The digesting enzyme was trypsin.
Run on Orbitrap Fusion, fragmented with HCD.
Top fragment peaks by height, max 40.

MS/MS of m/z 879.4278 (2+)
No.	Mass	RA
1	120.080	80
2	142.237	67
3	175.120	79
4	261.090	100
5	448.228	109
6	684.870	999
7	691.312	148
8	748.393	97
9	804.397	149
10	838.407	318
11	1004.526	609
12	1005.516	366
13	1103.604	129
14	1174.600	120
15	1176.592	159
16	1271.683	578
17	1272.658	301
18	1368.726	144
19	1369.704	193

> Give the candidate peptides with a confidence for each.
MEEPPAVSLLQDWSR [0.99]

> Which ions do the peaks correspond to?
y1: 175.120
b2: 261.090
y3: 448.228
y12(2+): 684.870
y5: 691.312
y6: 804.397
y8: 1004.526
y9: 1103.604
y10: 1174.600
y11: 1271.683
y12: 1368.726

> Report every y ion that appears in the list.
y1, y3, y5, y6, y8, y9, y10, y11 and y12.